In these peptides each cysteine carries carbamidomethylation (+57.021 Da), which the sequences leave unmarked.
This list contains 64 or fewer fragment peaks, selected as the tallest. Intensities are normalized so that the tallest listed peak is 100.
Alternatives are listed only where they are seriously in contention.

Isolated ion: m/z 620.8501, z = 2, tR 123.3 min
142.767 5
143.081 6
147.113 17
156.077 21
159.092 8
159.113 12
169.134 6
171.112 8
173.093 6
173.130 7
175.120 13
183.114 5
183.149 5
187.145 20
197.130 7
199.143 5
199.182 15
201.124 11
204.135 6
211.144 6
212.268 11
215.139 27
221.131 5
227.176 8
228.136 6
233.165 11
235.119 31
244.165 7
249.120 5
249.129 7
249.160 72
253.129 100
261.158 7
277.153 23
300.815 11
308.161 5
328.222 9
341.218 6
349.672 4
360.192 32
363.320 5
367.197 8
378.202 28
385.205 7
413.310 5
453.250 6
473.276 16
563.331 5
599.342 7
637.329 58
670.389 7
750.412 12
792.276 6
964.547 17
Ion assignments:
y1: 156.08
int SL-CO: 173.13
int SL-H2O: 183.11
int LP-CO: 183.15
int IT-CO: 187.15
int IT-H2O: 197.13
int LL-CO: 199.18
int SL: 201.12
int LP: 211.14
int IT: 215.14
int LL: 227.18
y2-H2O: 235.12
a2: 249.16
y2: 253.13
b2: 277.15
int ITL: 328.22
b3-H2O: 360.19
b3: 378.20
int LPSS: 385.21
y4: 453.25
b4-H2O: 473.28
y6: 637.33
y7: 750.41
y9: 964.55
Candidates: {"YITLLPSSLPH": 0.99}
Elemental formula: C59H93N13O16
Theoretical neutral mass: 1239.6863 Da
Precursor error: -0.5 ppm
Explained intensity: 71%
Cleavages seen: 7 of 10
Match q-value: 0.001
Observed mass: 1239.686 Da
Peptide ends: one end was not made by the enzyme
Residues whose order the peaks leave open: Y1-I2, P6-S7, S8-L9

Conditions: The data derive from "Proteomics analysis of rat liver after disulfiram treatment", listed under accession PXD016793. Species of origin: Rattus norvegicus. Recorded for this sample: strain: Sprague-Dawley; material: liver; treatment: disulfiram; dose: 100 mg/kg body weight; medium: standard diet; time: 12 weeks. Enzymatic digestion was performed using trypsin. MS2 spectra: HCD, acquired on Q Exactive.